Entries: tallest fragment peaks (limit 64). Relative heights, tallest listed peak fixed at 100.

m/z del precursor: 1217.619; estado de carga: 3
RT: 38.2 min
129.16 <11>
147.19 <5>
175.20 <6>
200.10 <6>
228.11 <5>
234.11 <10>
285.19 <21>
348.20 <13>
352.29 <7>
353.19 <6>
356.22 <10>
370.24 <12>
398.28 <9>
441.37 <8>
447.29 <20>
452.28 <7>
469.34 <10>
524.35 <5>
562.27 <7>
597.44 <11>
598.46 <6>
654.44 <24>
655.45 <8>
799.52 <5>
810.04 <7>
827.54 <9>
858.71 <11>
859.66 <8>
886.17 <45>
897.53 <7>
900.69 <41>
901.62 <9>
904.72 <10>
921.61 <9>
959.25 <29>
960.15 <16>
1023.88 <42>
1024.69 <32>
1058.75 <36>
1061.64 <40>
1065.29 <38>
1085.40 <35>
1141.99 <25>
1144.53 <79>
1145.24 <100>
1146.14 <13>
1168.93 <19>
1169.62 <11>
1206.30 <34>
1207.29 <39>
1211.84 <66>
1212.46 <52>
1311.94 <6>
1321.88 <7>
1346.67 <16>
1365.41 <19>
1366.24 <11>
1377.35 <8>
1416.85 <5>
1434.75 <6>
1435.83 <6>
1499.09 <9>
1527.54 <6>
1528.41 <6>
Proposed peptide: LNGIAKGPGLSTEPSVPDAQVSTRPSQSAGNADVNSK via the M+1 peak [70%] / LNGIAKGPGLSTEPSVPDAQ[+0.9840]VSTRPSQSAGNADVNSK [10%] / none of these [20%]
Measured neutral mass: 3649.835 Da (M+1 peak)
Fragment assignments for the leading candidate:
mz,ion
129.16,y1-H2O
147.19,y1
200.10,a2
228.11,b2
234.11,y2
285.19,b3
348.20,y3
370.24,a4
398.28,b4
441.37,a5
447.29,y4
452.28,b5-NH3
469.34,b5
562.27,y5
597.44,b6
598.46,b6 isotope
654.44,b7
655.45,b7 isotope
858.71,b18-H2O++
904.72,y27-H2O+++ or b10-NH3
921.61,b10
959.25,y19++
1061.64,y32+++
1065.29,y21++
1141.99,y35+++
1168.93,b36+++
1206.30,y24++
1321.88,y26++
1365.41,y27++
1499.09,y30++
1527.54,y31++

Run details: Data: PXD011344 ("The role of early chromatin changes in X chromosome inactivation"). Biological source: Mus musculus. Conditions of this sample: strain: TX1072 female embryonic stem cell line or derived clone; material: embryonic stem cell nuclear extract; extract: anti-FLAG immunoprecipitation, on-bead digest. Proteolysis was carried out with trypsin. The spectra come from Orbitrap Fusion, and fragmentation was by HCD. The fragment scans are low resolution (about ±0.5 m/z).